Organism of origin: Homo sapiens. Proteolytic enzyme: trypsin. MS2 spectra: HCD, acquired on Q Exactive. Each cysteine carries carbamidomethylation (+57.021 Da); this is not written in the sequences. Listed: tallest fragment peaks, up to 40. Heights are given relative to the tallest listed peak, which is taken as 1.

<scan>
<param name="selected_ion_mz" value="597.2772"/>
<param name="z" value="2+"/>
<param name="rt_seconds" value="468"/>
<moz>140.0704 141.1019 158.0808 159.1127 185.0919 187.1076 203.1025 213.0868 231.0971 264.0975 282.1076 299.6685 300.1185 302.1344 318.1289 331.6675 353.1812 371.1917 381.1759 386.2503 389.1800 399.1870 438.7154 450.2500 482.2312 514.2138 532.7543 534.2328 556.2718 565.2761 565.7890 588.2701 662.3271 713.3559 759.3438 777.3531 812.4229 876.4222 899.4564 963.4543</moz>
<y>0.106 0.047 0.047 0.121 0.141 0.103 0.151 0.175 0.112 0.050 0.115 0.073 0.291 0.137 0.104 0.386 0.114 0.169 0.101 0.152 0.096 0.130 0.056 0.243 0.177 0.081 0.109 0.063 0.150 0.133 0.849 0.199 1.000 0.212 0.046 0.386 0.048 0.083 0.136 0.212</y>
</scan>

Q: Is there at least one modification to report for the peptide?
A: Yes. Modification entry: oxidation on M8.

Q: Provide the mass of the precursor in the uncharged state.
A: That works out to 1192.540 Da: (m/z − 1.00728) × 2.

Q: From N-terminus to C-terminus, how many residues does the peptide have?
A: 10 amino acid residues.

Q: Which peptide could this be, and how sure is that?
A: ETSVDPDM[Oxidation]RK - 0.99

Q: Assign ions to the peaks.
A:
159.1127,internal-SV-CO
187.1076,internal-SV
203.1025,a2
213.0868,b2-H2O
231.0971,b2
299.6685,y5-CH4SO++
300.1185,b3-H2O
302.1344,internal-SVD
318.1289,b3
331.6675,y5++
386.2503,y3-CH4SO
389.1800,y6++
399.1870,b4-H2O
438.7154,y7++
450.2500,y3
482.2312,y8++
514.2138,b5-H2O
532.7543,y9++
565.2761,y4
588.2701,parent-H2O++
662.3271,y5
713.3559,y6-CH4SO
759.3438,y6-H2O
777.3531,y6
812.4229,y7-CH4SO
876.4222,y7
899.4564,y8-CH4SO
963.4543,y8